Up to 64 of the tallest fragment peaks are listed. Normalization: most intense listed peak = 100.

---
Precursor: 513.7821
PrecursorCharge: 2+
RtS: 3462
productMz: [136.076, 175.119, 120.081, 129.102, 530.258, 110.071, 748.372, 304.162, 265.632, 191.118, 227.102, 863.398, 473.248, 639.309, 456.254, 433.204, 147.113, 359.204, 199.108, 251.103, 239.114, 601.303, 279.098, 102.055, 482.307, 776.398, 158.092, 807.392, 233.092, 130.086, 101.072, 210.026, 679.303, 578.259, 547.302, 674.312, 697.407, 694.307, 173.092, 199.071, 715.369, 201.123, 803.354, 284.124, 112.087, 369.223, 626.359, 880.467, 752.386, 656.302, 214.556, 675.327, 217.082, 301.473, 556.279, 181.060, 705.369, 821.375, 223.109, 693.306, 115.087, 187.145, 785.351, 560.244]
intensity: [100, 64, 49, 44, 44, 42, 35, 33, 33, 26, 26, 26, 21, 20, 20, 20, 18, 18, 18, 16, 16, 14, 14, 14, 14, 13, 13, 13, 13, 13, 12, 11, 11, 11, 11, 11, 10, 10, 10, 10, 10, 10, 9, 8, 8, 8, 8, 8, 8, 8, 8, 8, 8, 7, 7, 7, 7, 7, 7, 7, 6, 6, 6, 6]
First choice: TDLAAVPPSR
Certainty: high
Competing matches: none close
Calculated monoisotopic mass: 1025.5506 Da
Bonds covered: 6 of 9
Residues whose order the peaks leave open: T1-D2, A5-V6, P8-S9
Peaks accounted for: {"imm. R-NH3": 112.087, "y1-NH3": 158.092, "y1": 175.119, "b2-H2O": 199.071, "b2": 217.082, "y3": 359.204, "y4": 456.254, "y6": 626.359, "y7": 697.407}

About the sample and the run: Biological source: Sus scrofa domesticus. Protease used: trypsin. The instrument in this experiment was Q Exactive HF; ions were fragmented by HCD.